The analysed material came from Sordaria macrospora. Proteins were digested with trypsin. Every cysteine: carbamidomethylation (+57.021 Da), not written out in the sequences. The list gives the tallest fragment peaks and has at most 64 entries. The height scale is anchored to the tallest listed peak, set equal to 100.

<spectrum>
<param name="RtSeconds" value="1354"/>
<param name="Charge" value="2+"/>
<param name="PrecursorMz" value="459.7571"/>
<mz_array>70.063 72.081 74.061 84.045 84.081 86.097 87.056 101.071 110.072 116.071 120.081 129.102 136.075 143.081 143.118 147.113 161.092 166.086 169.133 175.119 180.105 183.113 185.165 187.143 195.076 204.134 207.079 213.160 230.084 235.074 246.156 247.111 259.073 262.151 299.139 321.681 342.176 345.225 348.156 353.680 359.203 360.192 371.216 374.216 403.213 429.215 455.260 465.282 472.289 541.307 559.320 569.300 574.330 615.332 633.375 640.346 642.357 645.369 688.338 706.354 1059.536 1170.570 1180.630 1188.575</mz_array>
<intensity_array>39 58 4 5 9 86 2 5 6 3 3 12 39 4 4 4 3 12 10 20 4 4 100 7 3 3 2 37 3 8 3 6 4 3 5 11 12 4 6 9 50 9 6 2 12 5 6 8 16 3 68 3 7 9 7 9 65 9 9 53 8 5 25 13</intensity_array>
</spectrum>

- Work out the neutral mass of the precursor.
  917.500 Da, from (m/z − 1.00728) × 2.

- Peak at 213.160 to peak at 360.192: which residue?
  The distance between the peaks is 147.032, which fits the residue mass of methionine (M) with oxidation, 147.035.

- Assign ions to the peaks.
  185.165: a2
86.097: imm(L/I)
559.320: y5
642.357: y6-CH4SO
72.081: imm(V)
706.354: y6
359.203: y3
70.063: imm(P)
213.160: b2
175.119: y1
472.289: y4
342.176: y3-NH3
403.213: y7++
321.681: y6-CH4SO++
353.680: y6++
360.192: b3
688.338: y6-H2O
235.074: internal M[Oxidation]S
348.156: internal M[Oxidation]SL
247.111: internal VM[Oxidation]
455.260: y4-NH3
371.216: y7-CH4SO++
429.215: b4-H2O
262.151: y2
541.307: y5-H2O
207.079: internal M[Oxidation]S-CO

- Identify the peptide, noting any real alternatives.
  LVM[Oxidation]SLPSR [near certain]
Likely also present: KPAPAPAVASLQAR (3+), giving y2 246.156, y3 374.216, b5 465.282, y5 574.330, b7 633.375, y6 645.369